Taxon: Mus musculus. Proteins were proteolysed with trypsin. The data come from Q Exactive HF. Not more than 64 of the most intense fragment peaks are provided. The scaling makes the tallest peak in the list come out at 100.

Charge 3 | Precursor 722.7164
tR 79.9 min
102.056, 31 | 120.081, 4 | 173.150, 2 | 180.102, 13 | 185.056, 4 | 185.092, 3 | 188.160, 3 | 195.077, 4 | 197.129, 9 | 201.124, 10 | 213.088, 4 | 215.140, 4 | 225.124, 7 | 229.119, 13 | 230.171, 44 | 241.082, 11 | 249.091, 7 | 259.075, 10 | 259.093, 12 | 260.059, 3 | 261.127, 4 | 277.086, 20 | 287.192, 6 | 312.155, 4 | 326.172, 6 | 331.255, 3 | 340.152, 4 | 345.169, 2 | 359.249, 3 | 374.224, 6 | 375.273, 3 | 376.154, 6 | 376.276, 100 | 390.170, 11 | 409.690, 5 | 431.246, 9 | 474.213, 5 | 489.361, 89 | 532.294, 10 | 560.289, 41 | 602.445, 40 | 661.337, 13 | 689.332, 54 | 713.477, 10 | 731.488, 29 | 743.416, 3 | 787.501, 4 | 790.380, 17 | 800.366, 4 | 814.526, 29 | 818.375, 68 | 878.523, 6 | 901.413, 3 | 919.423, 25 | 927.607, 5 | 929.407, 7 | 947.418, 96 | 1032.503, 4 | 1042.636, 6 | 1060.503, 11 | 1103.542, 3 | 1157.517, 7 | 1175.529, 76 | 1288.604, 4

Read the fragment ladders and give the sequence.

A precursor at m/z 722.7164 with charge 3+ means a neutral mass of 2165.127 Da.

y series, C-terminal end first, starting from the mass of water plus a proton (19.018):
y1 376.276: +357.258 = K(+229.16)
y2 489.361: +113.085 = L/I
y3 602.445: +113.084 = L/I
y4 731.488: +129.043 = E
y5 878.523: +147.035 = M(+15.99)
The last y ion falls 1287.61 short of MH+, which corresponds to residues left unassigned

b-ion series, N-terminus onward, starting at 1.007 (a proton):
b1 287.192: +286.185 = G with the terminal +229.16
b2 374.224: +87.032 = S
b3 431.246: +57.022 = G
b4 560.289: +129.043 = E
b5 689.332: +129.043 = E
b6 818.375: +129.043 = E
b7 947.418: +129.043 = E
b8 1060.503: +113.085 = L/I
b9 1175.529: +115.026 = D
b10 1288.604: +113.075 = L/I

Match = (tmt)-GSGEEEEIDIM(ox)ELLK(tmt), mass (calc.) = 2165.118 Da. Note that the steps do not separate L from I.

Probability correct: 99%
Peak identities:
E immonium 102.06
internal ID-CO 201.12
internal ID 229.12
whole tag 230.17
internal EE-H2O 241.08
internal M(ox)E-CO 249.09
internal M(ox)E-H2O 259.08
internal EE 259.09
internal IM(ox) 261.13
internal M(ox)E 277.09
b1 287.19
y1-NH3 359.25
b2 374.22
internal DIM(ox) 376.15
y1 376.28
internal IM(ox)E 390.17
b3 431.25
y2 489.36
a4 532.29
b4 560.29
y3 602.45
a5 661.34
b5 689.33
y4-H2O 713.48
y4 731.49
a6 790.38
b6-H2O 800.37
y5-CH4SO 814.53
b6 818.38
y5 878.52
a7 919.42
y6-CH4SO 927.61
b7-H2O 929.41
b7 947.42
a8 1032.50
y7-CH4SO 1042.64
b8 1060.50
b9-H2O 1157.52
b9 1175.53
b10 1288.60